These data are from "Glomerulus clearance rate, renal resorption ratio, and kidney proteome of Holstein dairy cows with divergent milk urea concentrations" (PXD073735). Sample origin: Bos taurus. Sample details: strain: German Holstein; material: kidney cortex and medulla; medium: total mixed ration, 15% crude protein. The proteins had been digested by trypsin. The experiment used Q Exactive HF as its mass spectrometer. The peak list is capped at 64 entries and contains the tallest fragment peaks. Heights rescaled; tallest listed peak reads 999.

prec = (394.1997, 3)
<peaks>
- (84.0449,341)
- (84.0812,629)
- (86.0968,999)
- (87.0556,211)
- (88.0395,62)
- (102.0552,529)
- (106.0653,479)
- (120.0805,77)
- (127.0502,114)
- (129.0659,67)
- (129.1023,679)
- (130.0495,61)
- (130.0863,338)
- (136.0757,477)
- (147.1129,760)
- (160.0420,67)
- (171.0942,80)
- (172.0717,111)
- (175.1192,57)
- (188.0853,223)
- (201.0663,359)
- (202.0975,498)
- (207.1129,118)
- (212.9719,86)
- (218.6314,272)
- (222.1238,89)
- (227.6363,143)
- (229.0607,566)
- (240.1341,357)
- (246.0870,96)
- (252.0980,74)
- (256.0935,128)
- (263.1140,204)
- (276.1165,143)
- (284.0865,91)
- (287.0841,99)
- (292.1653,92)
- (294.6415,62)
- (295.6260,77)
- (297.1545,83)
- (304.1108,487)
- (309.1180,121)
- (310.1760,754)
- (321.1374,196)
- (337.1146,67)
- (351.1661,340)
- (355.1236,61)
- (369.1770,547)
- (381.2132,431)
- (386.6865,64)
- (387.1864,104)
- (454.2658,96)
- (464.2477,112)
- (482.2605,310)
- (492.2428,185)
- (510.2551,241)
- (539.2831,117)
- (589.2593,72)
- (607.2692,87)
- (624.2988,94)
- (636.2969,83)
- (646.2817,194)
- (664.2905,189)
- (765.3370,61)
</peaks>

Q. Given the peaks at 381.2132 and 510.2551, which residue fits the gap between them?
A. It works out to 129.0419, which fits glutamate (E) (residue mass 129.0426).

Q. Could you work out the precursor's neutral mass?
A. In daltons, 1179.577, from (m/z − 1.00728) × 3.

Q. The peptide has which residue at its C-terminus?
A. The residue is lysine (K).

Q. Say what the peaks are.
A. 84.0449 imm(E-H2O), 84.0812 imm(K-NH3), 86.0968 imm(L/I), 87.0556 imm(N), 102.0552 a1, 129.1023 y1-H2O, 130.0863 y1-NH3, 136.0757 imm(Y), 147.1129 y1, 172.0717 int. GN, 240.1341 b2-H2O, 292.1653 y2-H2O, 310.1760 y2, 369.1770 b3-H2O, 381.2132 y3, 387.1864 b3, 482.2605 b4-H2O, 492.2428 y4-H2O, 510.2551 y4, 539.2831 b5-H2O, 607.2692 y5-NH3, 624.2988 y5, 664.2905 y6-NH3

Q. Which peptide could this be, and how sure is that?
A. EKELGNEAYK
How sure: 0.99
Other possibilities: -

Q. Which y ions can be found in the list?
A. y1, y2, y3, y4 and y5.

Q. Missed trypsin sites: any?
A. 1 missed, following K2.

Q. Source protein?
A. Stress-induced-phosphoprotein 1 (STIP1, Q3ZBZ8), residues 228 to 237; the same sequence is also encoded elsewhere (other genes: 1).

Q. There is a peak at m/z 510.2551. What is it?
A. The identity of the m/z 510.2551 peak is y4: the last 4 residues (EAYK), charge 1+.